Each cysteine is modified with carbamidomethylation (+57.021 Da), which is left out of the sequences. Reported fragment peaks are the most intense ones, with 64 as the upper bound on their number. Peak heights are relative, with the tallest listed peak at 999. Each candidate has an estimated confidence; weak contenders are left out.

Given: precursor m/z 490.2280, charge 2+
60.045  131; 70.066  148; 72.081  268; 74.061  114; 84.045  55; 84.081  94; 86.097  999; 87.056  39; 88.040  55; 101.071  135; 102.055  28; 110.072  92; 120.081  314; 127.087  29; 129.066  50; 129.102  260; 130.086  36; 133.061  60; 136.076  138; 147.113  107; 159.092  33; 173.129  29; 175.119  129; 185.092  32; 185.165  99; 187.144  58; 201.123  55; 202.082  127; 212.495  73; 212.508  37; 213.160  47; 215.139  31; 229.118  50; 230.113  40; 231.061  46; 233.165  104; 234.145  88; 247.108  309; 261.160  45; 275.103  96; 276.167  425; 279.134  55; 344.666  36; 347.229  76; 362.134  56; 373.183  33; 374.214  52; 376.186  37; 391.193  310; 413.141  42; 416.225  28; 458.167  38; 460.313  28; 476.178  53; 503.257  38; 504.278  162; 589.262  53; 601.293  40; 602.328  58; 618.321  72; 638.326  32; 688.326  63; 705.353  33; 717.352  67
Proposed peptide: (-17.03)-QYSNLDTR (confidence 99%)
Modified residues: cyclisation to pyroglutamate on the N-terminus | Calculated monoisotopic mass: 978.4407 Da | Explained intensity: 58% | Bonds covered: 6 of 7 | From protein: Elongation factor 1-gamma (CNAG_00417, J9VLI9) | Protein's organism: Cryptococcus neoformans | Neutral mass: 978.441 Da
Peak assignments: {"175.119": "y1+", "276.167": "y2+", "391.193": "y3+", "504.278": "y4+", "618.321": "y5+", "705.353": "y6+", "275.103": "b2+", "362.134": "b3+", "476.178": "b4+", "589.262": "b5+", "373.183": "y3-H2O+", "601.293": "y5-NH3+", "688.326": "y6-NH3+", "344.666": "y6-NH3++", "458.167": "b4-H2O+", "84.045": "a1+", "247.108": "a2+", "201.123": "internal LD-CO", "202.082": "internal SN", "229.118": "internal LD", "60.045": "imm. S", "74.061": "imm. T", "86.097": "imm. L/I", "87.056": "imm. N", "88.040": "imm. D", "101.071": "imm. Q", "136.076": "imm. Y"}
Likely co-fragmented peptide: THLQSALDLDAQR, 3+, precursor 489.92. Ions: y3+ 374.214, y5+ 602.328, b6+ 638.326, y6+ 717.352

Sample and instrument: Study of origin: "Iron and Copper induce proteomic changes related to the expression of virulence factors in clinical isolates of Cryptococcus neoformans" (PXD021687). The sample was prepared from Cryptococcus neoformans VNI. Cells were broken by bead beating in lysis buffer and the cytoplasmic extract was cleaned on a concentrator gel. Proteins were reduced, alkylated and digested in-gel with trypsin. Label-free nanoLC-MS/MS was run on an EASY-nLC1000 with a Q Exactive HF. Conditions of this sample: strain: clinical isolate 2807 (VNI); material: cytoplasmic protein extract of yeast cells; medium: minimal medium. Protease used: trypsin. The data come from Q Exactive HF.